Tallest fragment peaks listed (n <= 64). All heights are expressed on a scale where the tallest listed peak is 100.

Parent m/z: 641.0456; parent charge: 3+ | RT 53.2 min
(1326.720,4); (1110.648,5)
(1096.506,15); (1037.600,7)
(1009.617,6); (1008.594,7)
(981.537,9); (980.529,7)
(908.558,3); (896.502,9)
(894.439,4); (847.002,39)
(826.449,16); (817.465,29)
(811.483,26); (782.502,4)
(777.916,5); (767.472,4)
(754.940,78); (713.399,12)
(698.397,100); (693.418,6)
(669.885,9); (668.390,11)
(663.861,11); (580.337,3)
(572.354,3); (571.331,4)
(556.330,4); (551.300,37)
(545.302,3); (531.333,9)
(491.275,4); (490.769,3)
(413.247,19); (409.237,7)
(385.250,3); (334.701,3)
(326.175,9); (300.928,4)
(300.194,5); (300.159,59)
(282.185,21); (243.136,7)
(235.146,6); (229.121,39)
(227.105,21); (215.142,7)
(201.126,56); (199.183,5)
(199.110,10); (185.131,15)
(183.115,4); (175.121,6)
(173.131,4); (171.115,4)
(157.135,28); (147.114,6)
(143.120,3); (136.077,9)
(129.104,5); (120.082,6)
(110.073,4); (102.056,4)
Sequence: DIALIGSSRPEPIVANLR
Confidence: highly likely, 90%
Modified residues: none
Chemical formula: C84H145N25O26
Theoretical neutral mass: 1920.0793 Da
Source protein: LacI family DNA-binding transcriptional regulator (KII88_07540, A0AB35G0J1)
Species: Leuconostoc gelidum
Peak annotations: y1+ +R 175.121, y5+ 572.354, y7+ +PI 782.502, y9+ +PE 1008.594, y12++ +SSR 669.885, y13++ +G 698.397, y14++ +I 754.940, y15++ +L 811.483, y16++ +A 847.002, b2+ +DI 229.121, b3+ +A 300.159, b4+ +L 413.247, b16++ 817.465, b9-NH3+ 896.502, a2+ 201.126, a4+ 385.250, internal-IG-CO 143.120, internal-IA-CO 157.135, internal-IG 171.115, internal-IA 185.131, internal-PE-CO 199.110, internal-PE 227.105, imm(E) 102.056

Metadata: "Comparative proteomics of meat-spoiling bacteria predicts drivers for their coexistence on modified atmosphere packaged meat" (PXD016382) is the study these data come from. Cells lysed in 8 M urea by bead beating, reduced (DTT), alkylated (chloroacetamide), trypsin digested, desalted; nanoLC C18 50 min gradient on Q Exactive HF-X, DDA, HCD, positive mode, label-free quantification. Sample details: material: bacterial cells; medium: meat simulation medium; time: exponential growth phase. Proteins were digested with trypsin. Fragmentation: HCD; instrument: Q Exactive HF-X.